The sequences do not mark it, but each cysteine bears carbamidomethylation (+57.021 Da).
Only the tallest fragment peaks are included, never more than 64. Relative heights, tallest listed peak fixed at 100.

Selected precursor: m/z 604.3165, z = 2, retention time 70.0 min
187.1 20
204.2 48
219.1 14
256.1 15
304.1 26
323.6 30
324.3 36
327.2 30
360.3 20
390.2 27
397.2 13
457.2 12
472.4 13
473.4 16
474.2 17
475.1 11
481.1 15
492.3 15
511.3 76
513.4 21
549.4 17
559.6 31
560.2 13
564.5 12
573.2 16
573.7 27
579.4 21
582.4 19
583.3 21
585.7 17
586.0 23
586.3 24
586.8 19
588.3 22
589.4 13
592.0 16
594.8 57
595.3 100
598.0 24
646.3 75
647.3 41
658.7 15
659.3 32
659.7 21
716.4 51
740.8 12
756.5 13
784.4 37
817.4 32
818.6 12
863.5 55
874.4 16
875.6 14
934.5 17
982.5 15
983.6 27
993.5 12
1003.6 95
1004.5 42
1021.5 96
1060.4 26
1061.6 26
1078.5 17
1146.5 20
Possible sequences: {"SVSAFQDLNVK": "99%"}
Monoisotopic mass: 1206.6245 Da; Precursor error: -5.0 ppm; Share of listed intensity explained: 31%; Bond coverage: 7 of 10; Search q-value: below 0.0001; Residues the ladder does not order: S1-V2, N9-K11
Fragment annotation:
360.3,y3 +NVK
473.4,y4 +L
588.3,y5 +D
716.4,y6 +Q
863.5,y7 +F
934.5,y8 +A
1021.5,y9 +S
511.3,y9²⁺
187.1,b2 +SV
492.3,b5 +SAF
256.1,b3-H2O
327.2,b4-H2O
474.2,b5-H2O
595.3,prec-H2O²⁺

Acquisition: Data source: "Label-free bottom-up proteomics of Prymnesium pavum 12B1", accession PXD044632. Species sampled: Prymnesium parvum. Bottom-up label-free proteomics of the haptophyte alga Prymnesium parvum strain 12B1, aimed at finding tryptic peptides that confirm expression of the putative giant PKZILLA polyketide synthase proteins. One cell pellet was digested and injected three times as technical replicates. Recorded for this sample: strain: 12B1; material: lyophilized cell pellet; extract: tryptic peptides (urea/SDS lysate). Digestion protease: trypsin. Acquisition details: instrument Orbitrap Fusion, fragmentation CID. Fragment tolerance: 0.5 m/z.